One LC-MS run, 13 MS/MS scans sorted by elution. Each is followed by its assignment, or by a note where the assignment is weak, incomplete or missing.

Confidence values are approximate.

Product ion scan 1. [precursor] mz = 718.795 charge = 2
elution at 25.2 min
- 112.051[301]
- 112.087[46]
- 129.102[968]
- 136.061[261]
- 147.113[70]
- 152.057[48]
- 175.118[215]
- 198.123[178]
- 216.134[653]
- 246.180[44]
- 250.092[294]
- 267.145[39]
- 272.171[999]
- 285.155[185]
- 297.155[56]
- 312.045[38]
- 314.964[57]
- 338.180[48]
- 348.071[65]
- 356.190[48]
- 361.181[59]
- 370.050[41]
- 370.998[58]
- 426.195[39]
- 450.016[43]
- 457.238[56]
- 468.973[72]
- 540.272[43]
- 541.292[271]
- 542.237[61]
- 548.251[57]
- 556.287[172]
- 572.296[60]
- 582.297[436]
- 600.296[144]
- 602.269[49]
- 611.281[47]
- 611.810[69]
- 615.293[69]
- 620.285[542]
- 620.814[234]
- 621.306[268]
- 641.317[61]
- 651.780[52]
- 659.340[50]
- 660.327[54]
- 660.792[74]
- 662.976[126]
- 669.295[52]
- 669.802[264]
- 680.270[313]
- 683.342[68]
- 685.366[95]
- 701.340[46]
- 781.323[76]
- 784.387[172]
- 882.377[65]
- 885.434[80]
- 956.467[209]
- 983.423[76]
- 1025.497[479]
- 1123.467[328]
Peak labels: 272.17 y2, 216.13 b2, 582.30 y6-H3PO4, 1123.47 y11-H3PO4, 680.27 y6, 669.80 prec-H3PO4++, 175.12 y1, 956.47 y10-H3PO4, 285.16 b3-H3PO4, 198.12 b2-H2O, 784.39 y8-H3PO4, 885.43 y9-H3PO4, 983.42 y9, 781.32 y7, 683.34 y7-H3PO4, 882.38 y8, 457.24 b5-H3PO4, 659.34 b7-H3PO4, 356.19 b4-H3PO4, 112.09 immonium R-NH3
Potential peptides: {"SKS(ph)ATTTPSGS(ph)PR": "95%"}
Explained intensity: 44%
Bonds covered: 7 of 12

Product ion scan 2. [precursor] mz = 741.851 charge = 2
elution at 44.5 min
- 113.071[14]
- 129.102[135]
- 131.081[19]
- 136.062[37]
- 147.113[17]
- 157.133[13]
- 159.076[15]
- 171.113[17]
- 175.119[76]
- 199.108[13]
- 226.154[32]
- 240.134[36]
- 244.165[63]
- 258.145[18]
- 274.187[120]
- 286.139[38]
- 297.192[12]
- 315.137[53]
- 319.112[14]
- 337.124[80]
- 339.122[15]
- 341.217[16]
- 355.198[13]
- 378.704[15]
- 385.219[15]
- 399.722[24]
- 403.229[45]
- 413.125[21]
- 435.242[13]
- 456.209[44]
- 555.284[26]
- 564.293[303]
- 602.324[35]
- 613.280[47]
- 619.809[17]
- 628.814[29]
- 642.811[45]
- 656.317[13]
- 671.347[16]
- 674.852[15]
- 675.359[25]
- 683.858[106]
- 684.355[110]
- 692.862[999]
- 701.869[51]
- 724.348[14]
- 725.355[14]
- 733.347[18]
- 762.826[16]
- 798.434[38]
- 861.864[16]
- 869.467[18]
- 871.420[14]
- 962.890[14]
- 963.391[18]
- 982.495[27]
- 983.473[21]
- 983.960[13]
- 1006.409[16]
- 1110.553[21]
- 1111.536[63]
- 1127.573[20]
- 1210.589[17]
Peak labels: 692.86 prec-H3PO4++, 564.29 y10-H3PO4++, 274.19 y2, 175.12 y1, 1111.54 b10-H3PO4, 613.28 y10++, 403.23 y3, 240.13 b2-H2O, 628.81 y11-H3PO4++, 982.50 b9-H3PO4, 1127.57 y10-H3PO4, 258.15 b2, 385.22 y3-H2O, 355.20 b3
Potential peptides: {"KEPS(ph)TVSRDEVR": "50%", "KEPSTVS(ph)RDEVR": "35%", "KEPST(ph)VSRDEVR": "15%"}
Positional isomers that this scan does not fully resolve.

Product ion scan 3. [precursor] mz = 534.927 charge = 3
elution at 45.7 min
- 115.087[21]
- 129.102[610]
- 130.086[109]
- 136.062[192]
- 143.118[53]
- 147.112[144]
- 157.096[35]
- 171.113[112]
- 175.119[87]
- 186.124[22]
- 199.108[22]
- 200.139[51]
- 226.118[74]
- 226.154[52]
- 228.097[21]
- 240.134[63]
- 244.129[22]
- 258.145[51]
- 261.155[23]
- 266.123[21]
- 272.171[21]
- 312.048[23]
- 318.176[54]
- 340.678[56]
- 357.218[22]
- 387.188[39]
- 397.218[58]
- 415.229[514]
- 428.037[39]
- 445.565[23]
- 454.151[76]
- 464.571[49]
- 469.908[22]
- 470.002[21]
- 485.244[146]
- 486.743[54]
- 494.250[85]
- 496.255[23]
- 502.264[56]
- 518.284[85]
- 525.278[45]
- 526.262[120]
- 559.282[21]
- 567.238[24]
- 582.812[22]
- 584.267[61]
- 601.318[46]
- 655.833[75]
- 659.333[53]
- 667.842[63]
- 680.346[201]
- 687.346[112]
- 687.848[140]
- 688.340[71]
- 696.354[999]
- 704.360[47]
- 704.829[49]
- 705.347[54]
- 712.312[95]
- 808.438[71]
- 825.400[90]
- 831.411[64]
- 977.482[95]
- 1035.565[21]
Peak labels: 696.35 y14-H3PO4++, 129.10 y1-H2O, 415.23 y5, 680.35 y7, 147.11 y1, 526.26 y6-NH3, 171.11 b2, 130.09 y1-NH3, 518.28 y10++, 226.12 int(QP), 808.44 y8, 667.84 y13-H3PO4++, 240.13 b3-H3PO4, 584.27 b6-H3PO4, 340.68 y7++, 502.26 prec-H3PO4+++, 318.18 y4, 143.12 a2, 261.16 y3, 244.13 y3-NH3, 186.12 y2-H2O, 582.81 y11++, 266.12 int(HQ), 1035.57 y10
Potential peptides: {"IGS(ph)TENLKHQPGGGK": "65%", "IGST(ph)ENLKHQPGGGK": "30%"}
Positional isomers that this scan does not fully resolve.

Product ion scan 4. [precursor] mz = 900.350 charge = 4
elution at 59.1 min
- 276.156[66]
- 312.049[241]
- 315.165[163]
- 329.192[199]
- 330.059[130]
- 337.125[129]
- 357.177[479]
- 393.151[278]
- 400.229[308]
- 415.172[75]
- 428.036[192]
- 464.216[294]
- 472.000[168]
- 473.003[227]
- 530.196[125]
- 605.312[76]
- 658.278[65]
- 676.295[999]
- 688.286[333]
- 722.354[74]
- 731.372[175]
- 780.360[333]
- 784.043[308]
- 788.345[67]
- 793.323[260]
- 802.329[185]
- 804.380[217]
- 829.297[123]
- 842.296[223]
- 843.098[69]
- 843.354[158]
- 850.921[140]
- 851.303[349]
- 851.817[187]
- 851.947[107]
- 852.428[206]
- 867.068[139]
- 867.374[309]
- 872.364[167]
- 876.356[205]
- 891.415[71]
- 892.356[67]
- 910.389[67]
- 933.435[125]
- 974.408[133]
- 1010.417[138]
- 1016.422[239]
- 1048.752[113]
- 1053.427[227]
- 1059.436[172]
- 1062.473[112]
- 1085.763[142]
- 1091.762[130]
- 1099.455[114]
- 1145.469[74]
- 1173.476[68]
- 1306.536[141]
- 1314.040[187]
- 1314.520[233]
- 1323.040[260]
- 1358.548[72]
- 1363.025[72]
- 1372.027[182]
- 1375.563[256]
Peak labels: 676.30 y6, 357.18 b3, 688.29 y12-H3PO4++, 464.22 y4, 1375.56 y12-H3PO4, 804.38 y7, 1372.03 y24-H3PO4++, 315.17 y3-H2O, 1306.54 y11, 974.41 y17-H3PO4++, 933.44 y8, 1062.47 y9, 892.36 y15-H2O++, 658.28 y6-H2O
Potential peptides: {"NLESEGKPEDEGS(ph)TEDEAKS(ph)DEEEKPDMEGK": "55%", "NLESEGKPEDEGST(ph)EDEAKS(ph)DEEEKPDMEGK": "20%", "NLES(ph)EGKPEDEGSTEDEAKS(ph)DEEEKPDMEGK": "10%"}
Positional isomers that this scan does not fully resolve.
From protein: Transcription elongation factor A like 5 (TCEAL5, F6XD25)
Protein's organism: Macaca mulatta

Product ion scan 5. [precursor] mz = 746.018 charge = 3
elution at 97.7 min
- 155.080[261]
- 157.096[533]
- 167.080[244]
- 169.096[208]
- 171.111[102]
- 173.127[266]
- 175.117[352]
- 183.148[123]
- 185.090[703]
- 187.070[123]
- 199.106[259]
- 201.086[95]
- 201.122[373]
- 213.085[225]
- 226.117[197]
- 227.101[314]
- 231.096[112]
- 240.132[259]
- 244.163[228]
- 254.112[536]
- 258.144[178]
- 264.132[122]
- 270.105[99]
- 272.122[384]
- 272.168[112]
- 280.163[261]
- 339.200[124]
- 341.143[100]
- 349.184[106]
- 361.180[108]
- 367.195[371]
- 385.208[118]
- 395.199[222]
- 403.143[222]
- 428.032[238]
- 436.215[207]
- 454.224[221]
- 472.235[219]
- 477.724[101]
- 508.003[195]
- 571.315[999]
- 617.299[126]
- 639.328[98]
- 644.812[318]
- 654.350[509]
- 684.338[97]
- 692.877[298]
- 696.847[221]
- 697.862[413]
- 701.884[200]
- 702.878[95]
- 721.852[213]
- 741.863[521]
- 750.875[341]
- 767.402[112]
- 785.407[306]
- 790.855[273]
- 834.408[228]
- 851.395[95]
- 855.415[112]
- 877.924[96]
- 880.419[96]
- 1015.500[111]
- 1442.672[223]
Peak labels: 571.32 y5, 185.09 b2, 254.11 b3-H2O, 157.10 a2, 741.86 y13-H3PO4++, 654.35 y6-H3PO4, 272.12 b3, 201.12 int(SL), 367.20 b4-H2O, 175.12 y1, 644.81 y11-H3PO4++, 790.86 y13++, 173.13 int(SL-CO), 240.13 int(EK-H2O), 167.08 b2-H2O, 454.22 b5-H2O, 472.24 b5, 258.14 int(EK), 187.07 int(GE), 385.21 b4, 361.18 y3, 171.11 int(LG), 880.42 y7
Potential peptides: {"SPSLSPSPPS(ph)PIEKT(ph)PLGER": "95%"}
Explained intensity: 51%
Bonds covered: 9 of 19

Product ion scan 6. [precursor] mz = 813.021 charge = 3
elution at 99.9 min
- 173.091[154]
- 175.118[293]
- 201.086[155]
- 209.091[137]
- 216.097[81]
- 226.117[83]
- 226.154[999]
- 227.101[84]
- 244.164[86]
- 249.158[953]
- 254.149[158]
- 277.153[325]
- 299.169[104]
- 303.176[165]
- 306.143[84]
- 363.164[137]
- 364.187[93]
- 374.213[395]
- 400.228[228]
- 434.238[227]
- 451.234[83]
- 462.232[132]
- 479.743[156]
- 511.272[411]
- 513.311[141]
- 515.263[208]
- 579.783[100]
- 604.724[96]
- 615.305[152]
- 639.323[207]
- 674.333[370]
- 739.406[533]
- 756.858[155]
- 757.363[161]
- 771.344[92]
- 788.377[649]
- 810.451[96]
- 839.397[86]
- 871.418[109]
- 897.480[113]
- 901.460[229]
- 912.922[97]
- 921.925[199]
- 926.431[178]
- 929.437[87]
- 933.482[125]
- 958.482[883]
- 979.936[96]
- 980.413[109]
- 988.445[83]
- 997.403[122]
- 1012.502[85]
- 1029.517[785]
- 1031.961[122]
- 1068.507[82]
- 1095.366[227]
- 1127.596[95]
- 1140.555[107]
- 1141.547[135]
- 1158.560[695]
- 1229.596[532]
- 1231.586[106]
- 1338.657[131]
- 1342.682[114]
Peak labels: 249.16 a2, 958.48 y8, 1029.52 y9, 1158.56 y10, 788.38 y6, 1229.60 y11, 511.27 y4, 374.21 y3, 674.33 y5, 277.15 b2, 175.12 y1, 901.46 y7, 1095.37 b9, 515.26 y9++, 303.18 y2, 479.74 y8++, 201.09 int(AE), 173.09 int(AE-CO), 615.31 y11++, 1031.96 y19-H3PO4++, 1342.68 y12, 871.42 y16-H3PO4++, 1140.56 y10-H2O, 299.17 int(NLA), 579.78 y10++, 364.19 b3, 771.34 y6-NH3, 988.45 y18-H3PO4++, 451.23 y7++, 216.10 int(TN)
Potential peptides: {"LYSSM(ox)S(ph)DTNLAEAGLNYHAQR": "75%", "LYSSM(ox)SDT(ph)NLAEAGLNYHAQR": "15%", "LYSS(ph)M(ox)SDTNLAEAGLNYHAQR": "10%"}
Positional isomers that this scan does not fully resolve.

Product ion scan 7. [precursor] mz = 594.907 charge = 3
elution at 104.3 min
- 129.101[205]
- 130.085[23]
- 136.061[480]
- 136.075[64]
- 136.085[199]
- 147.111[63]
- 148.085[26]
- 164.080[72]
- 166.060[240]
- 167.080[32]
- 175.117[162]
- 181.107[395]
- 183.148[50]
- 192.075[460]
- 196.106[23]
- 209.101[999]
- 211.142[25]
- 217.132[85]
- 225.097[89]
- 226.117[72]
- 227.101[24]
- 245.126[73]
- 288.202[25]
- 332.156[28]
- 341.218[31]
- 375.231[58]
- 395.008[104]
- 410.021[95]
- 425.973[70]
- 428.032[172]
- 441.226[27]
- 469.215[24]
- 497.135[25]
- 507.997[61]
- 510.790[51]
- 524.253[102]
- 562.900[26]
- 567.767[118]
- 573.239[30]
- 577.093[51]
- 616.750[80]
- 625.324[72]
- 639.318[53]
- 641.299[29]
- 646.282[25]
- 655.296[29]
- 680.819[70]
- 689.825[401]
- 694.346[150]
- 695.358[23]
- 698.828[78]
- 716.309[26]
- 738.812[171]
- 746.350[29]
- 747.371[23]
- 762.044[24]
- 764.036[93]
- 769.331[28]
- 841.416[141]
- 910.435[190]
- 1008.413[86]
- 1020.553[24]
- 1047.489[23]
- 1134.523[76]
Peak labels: 209.10 b2, 181.11 a2, 738.81 y12-H3PO4++, 175.12 y1, 694.35 y6-H3PO4, 841.42 y7-H3PO4, 1008.41 y8-H3PO4, 616.75 y10-H3PO4++, 625.32 y5, 136.08 immonium Y, 375.23 y3, 573.24 y9-H3PO4++, 332.16 int(PFS), 288.20 y2, 469.22 int(HPFS)
Potential peptides: {"AHPFSHS(ph)FS(ph)SYSIR": "90%"}
Explained intensity: 36%
Bonds covered: 5 of 13

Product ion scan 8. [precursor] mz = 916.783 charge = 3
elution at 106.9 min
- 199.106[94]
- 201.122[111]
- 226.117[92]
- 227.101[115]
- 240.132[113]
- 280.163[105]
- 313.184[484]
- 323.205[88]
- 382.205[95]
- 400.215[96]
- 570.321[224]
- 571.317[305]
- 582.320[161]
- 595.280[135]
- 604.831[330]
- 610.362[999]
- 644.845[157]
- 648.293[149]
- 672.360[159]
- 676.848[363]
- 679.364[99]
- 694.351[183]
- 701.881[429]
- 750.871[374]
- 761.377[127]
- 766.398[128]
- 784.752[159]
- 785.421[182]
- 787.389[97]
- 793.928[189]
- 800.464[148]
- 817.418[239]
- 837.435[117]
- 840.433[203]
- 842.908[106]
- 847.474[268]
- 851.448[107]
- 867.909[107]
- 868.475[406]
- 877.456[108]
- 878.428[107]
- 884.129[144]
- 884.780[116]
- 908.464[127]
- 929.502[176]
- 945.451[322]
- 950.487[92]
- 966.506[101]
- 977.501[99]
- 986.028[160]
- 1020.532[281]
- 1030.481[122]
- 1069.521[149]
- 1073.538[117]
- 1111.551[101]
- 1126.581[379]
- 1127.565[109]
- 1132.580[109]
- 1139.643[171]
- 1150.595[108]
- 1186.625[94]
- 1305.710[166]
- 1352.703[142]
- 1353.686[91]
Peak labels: 313.18 int(PSK), 701.88 y13-H3PO4++, 750.87 y13++, 604.83 y11-H3PO4++, 571.32 y5, 570.32 y10++, 793.93 y15-H3PO4++, 929.50 y8, 1139.64 y10, 1305.71 y12-H3PO4, 582.32 b6-H3PO4, 986.03 y19-H3PO4++, 672.36 y6, 1069.52 y20-H3PO4++, 800.46 y7, 884.13 prec-H3PO4+++, 766.40 b8-H3PO4, 1030.48 b19-NH3++, 837.44 y16-H3PO4++, 201.12 b2, 1150.60 b12-H3PO4, 842.91 y15++, 280.16 b3-H2O, 966.51 b10-H3PO4, 679.36 b7-H3PO4, 400.22 int(SPSK)
Potential peptides: {"LSPSKS(ph)PSLSPSPPS(ph)PLEKTPLGER": "95%"}
Explained intensity: 41%
Bonds covered: 8 of 24

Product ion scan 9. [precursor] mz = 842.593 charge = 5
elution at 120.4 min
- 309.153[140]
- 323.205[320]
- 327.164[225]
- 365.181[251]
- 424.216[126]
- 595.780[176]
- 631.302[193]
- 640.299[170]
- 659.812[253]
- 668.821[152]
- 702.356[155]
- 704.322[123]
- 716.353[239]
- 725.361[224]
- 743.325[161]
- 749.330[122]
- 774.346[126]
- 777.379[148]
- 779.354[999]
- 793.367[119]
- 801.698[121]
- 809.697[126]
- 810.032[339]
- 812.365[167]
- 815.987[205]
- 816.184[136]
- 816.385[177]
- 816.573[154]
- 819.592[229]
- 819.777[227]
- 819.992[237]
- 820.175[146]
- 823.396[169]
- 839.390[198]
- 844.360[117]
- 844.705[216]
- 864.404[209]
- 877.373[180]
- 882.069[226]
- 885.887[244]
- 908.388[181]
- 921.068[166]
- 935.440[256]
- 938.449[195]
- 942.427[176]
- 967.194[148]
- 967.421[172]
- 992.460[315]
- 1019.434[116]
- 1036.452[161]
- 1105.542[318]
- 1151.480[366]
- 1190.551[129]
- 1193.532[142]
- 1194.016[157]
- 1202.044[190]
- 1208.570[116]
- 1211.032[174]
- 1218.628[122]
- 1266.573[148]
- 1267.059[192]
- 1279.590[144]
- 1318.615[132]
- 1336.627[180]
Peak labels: 779.35 y7, 1151.48 y10, 323.21 int(KPP), 659.81 b13-H2O++, 365.18 y3, 885.89 y15++, 716.35 b14-H2O++, 327.16 b3-H2O, 725.36 b14++, 631.30 b12-H2O++, 908.39 y8, 1336.63 b13, 877.37 y15-NH3++, 942.43 y16++, 595.78 b11-H2O++, 1211.03 y21-H3PO4++, 640.30 y11++, 812.37 y14++, 1036.45 y9, 668.82 b13++, 1279.59 y11, 1318.62 b13-H2O, 1190.55 b11-H2O, 424.22 b4-H2O, 704.32 y12++, 1019.43 y9-NH3, 1208.57 b11
Potential peptides: {"ESKPPKPADEEAGIIQTS(ph)TEHIFSEQKDQEPTTDMSK": "40%", "ESKPPKPADEEAGIIQT(ph)STEHIFSEQKDQEPTTDMSK": "20%", "ESKPPKPADEEAGIIQTST(ph)EHIFSEQKDQEPTTDMSK": "20%"}
Positional isomers that this scan does not fully resolve.

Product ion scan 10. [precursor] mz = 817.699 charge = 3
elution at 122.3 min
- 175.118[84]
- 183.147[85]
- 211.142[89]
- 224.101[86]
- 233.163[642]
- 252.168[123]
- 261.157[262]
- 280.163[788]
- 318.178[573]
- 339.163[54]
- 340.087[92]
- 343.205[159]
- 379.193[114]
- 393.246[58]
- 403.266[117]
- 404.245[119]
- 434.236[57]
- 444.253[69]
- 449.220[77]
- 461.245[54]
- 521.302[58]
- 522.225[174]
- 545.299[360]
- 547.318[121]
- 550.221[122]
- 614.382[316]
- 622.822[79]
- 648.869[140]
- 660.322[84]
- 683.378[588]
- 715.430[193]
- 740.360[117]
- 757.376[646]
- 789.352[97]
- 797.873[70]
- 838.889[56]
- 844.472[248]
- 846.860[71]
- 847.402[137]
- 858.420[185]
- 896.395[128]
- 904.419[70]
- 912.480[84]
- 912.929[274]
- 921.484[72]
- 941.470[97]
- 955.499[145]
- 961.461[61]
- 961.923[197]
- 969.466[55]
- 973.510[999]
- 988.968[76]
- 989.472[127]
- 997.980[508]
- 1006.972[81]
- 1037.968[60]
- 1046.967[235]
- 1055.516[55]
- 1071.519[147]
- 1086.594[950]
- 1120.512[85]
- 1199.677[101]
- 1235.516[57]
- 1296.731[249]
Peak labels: 757.38 y7, 233.16 a2, 318.18 b3, 545.30 y5, 261.16 b2, 1046.97 y19-H3PO4++, 961.92 y17-H3PO4++, 858.42 y8, 343.21 y3, 896.40 y16-H3PO4++, 379.19 y7++, 789.35 y14-H3PO4++, 340.09 int(GT(ph)T), 660.32 y6, 175.12 y1, 449.22 int(FGLM), 846.86 y15-H3PO4++, 444.25 y4
Potential peptides: {"IFGLMVDRQS(ph)QGT(ph)TPDTTPAR": "90%", "IFGLMVDRQS(ph)QGTT(ph)PDTTPAR": "10%"}
Positional isomers that this scan does not fully resolve.
Explained intensity: 33%
Bonds covered: 9 of 20

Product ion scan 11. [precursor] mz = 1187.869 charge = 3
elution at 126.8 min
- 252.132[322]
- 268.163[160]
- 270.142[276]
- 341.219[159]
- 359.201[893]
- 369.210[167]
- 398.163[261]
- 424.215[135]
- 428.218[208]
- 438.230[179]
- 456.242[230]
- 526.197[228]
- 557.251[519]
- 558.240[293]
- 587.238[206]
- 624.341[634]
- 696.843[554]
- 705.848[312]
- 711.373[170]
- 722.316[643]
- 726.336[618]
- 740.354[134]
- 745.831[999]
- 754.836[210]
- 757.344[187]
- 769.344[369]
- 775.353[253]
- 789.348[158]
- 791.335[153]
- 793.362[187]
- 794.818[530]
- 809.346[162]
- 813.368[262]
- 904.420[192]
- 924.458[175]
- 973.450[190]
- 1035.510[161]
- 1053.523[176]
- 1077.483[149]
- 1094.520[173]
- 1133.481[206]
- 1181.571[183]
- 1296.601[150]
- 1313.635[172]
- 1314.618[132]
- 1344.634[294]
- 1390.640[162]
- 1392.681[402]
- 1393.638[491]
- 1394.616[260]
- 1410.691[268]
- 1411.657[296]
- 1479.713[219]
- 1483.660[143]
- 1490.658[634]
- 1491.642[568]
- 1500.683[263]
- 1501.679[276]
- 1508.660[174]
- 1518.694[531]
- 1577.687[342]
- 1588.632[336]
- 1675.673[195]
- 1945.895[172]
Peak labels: 745.83 y14-H2O++, 359.20 y3, 722.32 y6, 1490.66 y14-H2O, 624.34 y6-H3PO4, 1491.64 y14-NH3, 1518.69 b15, 1577.69 y15-H3PO4, 252.13 int(PTA-H2O), 705.85 y14-H3PO4++, 270.14 int(PTA), 1501.68 b15-NH3, 1410.69 y14-H3PO4, 1500.68 b15-H2O, 398.16 int(PGQD), 775.35 b8-H2O, 526.20 y4, 754.84 y14++, 428.22 y4-H3PO4, 587.24 int(PPYGGD), 1133.48 y11-H2O, 1675.67 y15, 904.42 y8-H2O, 973.45 y19-H3PO4++, 793.36 b8, 1053.52 y11-H3PO4, 1508.66 y14, 1313.64 y13-H3PO4, 1945.90 y19-H3PO4, 711.37 y7-H3PO4, 369.21 int(PTAV), 809.35 y7, 1390.64 b14, 268.16 int(PGL), 789.35 y15-H3PO4++, 791.34 y7-H2O, 424.22 b5-H2O
Potential peptides: {"SSPGLYTSPGQDSLQPTAVS(ph)PPYGGDISPVS(ph)PSR": "50%", "SSPGLYTSPGQDSLQPTAVSPPY(ph)GGDISPVS(ph)PSR": "20%", "SSPGLYTSPGQDSLQPTAVSPPYGGDIS(ph)PVS(ph)PSR": "20%"}
Positional isomers that this scan does not fully resolve.

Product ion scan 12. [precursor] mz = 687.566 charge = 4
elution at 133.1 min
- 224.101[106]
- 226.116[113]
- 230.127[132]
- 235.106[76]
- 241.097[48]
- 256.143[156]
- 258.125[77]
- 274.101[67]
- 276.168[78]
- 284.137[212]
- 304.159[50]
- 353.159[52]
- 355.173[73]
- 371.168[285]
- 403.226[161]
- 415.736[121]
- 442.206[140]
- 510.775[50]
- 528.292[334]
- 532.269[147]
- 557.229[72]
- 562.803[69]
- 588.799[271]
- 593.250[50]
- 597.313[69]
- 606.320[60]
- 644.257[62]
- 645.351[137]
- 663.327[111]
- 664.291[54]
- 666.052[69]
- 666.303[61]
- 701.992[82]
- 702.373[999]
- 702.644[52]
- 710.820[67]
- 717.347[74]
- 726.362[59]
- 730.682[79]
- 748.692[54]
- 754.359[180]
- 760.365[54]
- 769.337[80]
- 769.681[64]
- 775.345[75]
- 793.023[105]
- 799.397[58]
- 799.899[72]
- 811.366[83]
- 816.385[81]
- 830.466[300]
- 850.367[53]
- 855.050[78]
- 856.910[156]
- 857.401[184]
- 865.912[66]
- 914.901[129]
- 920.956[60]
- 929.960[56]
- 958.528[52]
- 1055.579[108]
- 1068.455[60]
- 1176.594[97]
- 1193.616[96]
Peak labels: 702.37 y6, 528.29 y9++, 830.47 y7, 371.17 b3, 284.14 int(PW), 403.23 y3, 256.14 int(PW-CO), 532.27 y4, 442.21 b4, 645.35 y5, 914.90 y15++, 415.74 y7++, 226.12 int(PQ), 1055.58 y9, 793.02 y20+++, 701.99 y17+++, 769.34 y19+++, 855.05 y21+++, 276.17 int(FK), 258.13 y4-NH3++, 775.35 y13-NH3++, 355.17 int(PWA), 557.23 int(PWASD), 562.80 y10-H3PO4++, 274.10 int(ASD), 865.91 y15-H3PO4++, 644.26 b6, 606.32 y11-H3PO4++, 929.96 y16-H3PO4++, 353.16 b3-H2O, 958.53 y8, 304.16 y2
Potential peptides: {"SPWASDFKDFQESS(ph)PQKGLEVER": "95%"}
Explained intensity: 62%
Bonds covered: 13 of 22

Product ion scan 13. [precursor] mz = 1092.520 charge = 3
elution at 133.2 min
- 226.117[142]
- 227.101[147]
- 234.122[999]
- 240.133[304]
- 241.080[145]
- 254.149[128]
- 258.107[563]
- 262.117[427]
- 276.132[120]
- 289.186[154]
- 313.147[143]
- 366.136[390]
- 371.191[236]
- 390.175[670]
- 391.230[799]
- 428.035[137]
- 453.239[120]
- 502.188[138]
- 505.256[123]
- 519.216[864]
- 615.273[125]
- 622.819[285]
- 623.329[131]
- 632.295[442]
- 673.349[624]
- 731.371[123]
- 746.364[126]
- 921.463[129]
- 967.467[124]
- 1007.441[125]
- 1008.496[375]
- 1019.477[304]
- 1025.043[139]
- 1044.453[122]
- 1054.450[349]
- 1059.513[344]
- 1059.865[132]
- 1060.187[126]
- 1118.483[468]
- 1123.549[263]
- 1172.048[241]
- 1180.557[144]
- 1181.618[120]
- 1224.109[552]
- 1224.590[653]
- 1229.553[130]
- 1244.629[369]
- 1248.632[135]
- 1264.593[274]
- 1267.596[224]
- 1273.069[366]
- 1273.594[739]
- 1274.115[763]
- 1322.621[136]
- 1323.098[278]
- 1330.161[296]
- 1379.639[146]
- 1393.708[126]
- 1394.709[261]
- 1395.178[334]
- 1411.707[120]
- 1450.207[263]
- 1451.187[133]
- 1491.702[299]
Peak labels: 234.12 a2, 519.22 b4, 390.18 b3, 673.35 y7, 258.11 int(QE), 1224.11 y23-H3PO4++, 632.30 b5, 262.12 b2, 1273.07 y23++, 1491.70 y14, 1330.16 y25-H3PO4++, 1264.59 y23-NH3++, 1394.71 y26-H3PO4++, 1172.05 y21++, 371.19 int(QEL), 289.19 y3, 1180.56 y22-H3PO4++, 226.12 int(QP), 502.19 b4-NH3, 1322.62 y24++, 1059.87 prec-H3PO4+++, 1229.55 y22++, 746.36 y14++, 1393.71 y14-H3PO4, 615.27 b5-NH3, 731.37 b6, 505.26 y5, 276.13 int(FQ)
Potential peptides: {"NFQELVSDSELHQEQPDILGRS(ph)PASEAAK": "85%"}
Explained intensity: 47%
Bonds covered: 11 of 28

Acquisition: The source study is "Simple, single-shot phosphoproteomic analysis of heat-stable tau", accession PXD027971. Species listed for the study: Macaca mulatta and Rattus norvegicus. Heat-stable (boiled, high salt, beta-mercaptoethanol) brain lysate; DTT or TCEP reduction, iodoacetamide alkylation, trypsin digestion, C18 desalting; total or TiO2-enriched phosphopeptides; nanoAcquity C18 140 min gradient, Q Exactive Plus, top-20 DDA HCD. Conditions of this sample: material: dorsolateral prefrontal cortex; time: 25.3 years of age; age group: aged; extract: heat-stable fraction, TiO2 phosphopeptide enrichment. Enzyme used for proteolysis: trypsin.